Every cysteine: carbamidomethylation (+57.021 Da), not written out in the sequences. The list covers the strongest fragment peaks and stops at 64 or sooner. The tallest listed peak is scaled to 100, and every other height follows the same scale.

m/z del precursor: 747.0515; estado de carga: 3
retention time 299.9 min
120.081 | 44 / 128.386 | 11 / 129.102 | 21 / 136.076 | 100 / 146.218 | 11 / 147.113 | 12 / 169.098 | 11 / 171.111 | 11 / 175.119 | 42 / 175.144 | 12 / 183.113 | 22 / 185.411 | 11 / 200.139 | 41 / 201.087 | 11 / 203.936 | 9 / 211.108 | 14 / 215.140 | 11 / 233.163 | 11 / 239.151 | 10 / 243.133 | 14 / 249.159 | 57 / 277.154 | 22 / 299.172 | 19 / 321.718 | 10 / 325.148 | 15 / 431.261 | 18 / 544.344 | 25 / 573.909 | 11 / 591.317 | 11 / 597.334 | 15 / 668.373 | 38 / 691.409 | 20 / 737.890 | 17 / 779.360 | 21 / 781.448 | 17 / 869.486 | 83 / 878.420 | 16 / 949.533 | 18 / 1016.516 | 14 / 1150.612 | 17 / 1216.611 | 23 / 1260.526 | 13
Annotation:
y1 175.119
y5 597.334
y5 2+ 299.172
y6 668.373
y7 781.448
y9 949.533
b2 215.140
immonium F 120.081
Top candidate: LTGDPNLDFVAM[Oxidation]PALAPPEVR
Chance of being right: 90%
Theoretical neutral mass: 2238.1355 Da
Intensity explained: 22%
Backbone bonds with an ion: 6 of 20
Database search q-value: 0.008
From protein: GTP-binding nuclear protein (TRIADDRAFT_50649, B3S4L7)
Position in protein: 172-192
Measured neutral mass: 2238.133 Da

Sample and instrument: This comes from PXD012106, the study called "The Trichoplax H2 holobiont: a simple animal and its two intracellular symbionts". The analysed material came from Trichoplax sp. H2. Recorded for this sample: material: whole animals. The protease used was trypsin. The instrument in this experiment was Q Exactive; ions were fragmented by HCD.